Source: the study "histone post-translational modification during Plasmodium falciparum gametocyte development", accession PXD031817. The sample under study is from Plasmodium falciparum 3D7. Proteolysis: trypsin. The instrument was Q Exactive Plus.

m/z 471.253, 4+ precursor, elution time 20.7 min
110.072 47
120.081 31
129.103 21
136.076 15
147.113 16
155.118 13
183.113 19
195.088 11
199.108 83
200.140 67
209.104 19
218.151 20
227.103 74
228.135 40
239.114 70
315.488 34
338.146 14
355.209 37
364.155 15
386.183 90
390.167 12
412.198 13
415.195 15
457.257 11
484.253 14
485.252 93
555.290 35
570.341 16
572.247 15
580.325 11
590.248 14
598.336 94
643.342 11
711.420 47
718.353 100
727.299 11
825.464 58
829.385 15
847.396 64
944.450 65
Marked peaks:
y1 147.113
y2 218.151
y3 355.209
y4 484.253
y5 555.290
y6 718.353
y7 847.396
y8 944.450
y8+++ 315.488
b2 239.114
b3 386.183
b4 485.252
b5 598.336
b6 711.420
b7 825.464
y1-H2O 129.103
y2-H2O 200.140
y7-H2O 829.385
y7-H2O++ 415.195
b5-H2O 580.325
a4 457.257
a5 570.341
internal-PE-CO 199.108
internal-HA 209.104
internal-PE 227.103
internal-LN 228.135
internal-AEH 338.146
internal-PEY 390.167
internal-PEYAE 590.248
imm(H) 110.072
imm(F) 120.081
imm(Y) 136.076
Peptide candidates:
#1 THFVLLNIPEYAEHAK [0.99]
PTMs: none; Share of listed intensity explained: 93%; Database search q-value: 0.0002; Source protein: Protein disulfide-isomerase (PF3D7_0827900, C0H4Y6); Organism: Plasmodium falciparum; Observed mass: 1880.983 Da; Order taken from the database: T1-H2